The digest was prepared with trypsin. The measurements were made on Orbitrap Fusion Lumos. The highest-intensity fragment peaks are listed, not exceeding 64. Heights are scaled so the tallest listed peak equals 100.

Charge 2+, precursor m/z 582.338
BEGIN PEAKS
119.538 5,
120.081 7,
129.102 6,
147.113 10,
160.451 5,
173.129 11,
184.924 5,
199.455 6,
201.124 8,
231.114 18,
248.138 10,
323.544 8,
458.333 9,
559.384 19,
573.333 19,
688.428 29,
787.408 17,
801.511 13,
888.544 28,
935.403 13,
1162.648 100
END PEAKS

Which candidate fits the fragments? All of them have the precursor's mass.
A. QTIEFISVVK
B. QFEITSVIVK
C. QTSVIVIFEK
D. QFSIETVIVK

D, peptide QFSIETVIVK.

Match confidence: 99%
Marked peaks:
ion	m/z
imm F	120.081
y(1)-H2O+	129.102
y(1)+	147.113
internal-SI-CO	173.129
internal-SI	201.124
a(2)+	248.138
y(4)+	458.333
y(5)+	559.384
precursor-H2O++	573.333
y(6)+	688.428
b(7)-H2O+	787.408
y(7)+	801.511
y(8)+	888.544